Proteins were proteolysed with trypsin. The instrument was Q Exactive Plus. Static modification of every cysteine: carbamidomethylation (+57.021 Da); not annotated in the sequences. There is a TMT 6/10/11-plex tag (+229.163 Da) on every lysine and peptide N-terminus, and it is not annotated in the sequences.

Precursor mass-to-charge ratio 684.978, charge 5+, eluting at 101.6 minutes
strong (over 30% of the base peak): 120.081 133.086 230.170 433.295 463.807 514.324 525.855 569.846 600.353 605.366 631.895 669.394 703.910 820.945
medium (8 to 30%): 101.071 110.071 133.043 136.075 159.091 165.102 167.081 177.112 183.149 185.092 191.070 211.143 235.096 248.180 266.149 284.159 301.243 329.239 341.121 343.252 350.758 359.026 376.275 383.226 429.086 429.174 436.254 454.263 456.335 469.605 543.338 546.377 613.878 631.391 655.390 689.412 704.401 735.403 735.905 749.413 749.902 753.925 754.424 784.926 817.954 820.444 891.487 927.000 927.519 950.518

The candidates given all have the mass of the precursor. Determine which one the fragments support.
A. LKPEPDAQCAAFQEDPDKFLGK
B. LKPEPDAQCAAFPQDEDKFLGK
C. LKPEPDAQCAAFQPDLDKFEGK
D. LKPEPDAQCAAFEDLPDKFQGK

It is A, LKPEPDAQCAAFQEDPDKFLGK.

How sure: 99%
Fragment annotation:
imm. Q 101.07
imm. F 120.08
imm. C(cam) 133.04
whole tag 230.17
b1+ 343.25
b2++ 350.76
y1+ 376.28
y2+ 433.30
b4++ 463.81
y5++ 525.86
y3+ 546.38
b6++ 569.85
b7++ 605.37
y7++ 631.90
b8++ 669.39
y8++ 689.41
b9++ 749.41
y9++ 753.93
y9++ iso1 754.42
b10++ 784.93
y10++ 817.95
b11++ 820.44
b11++ iso1 820.95
y11++ 891.49
y12++ 927.00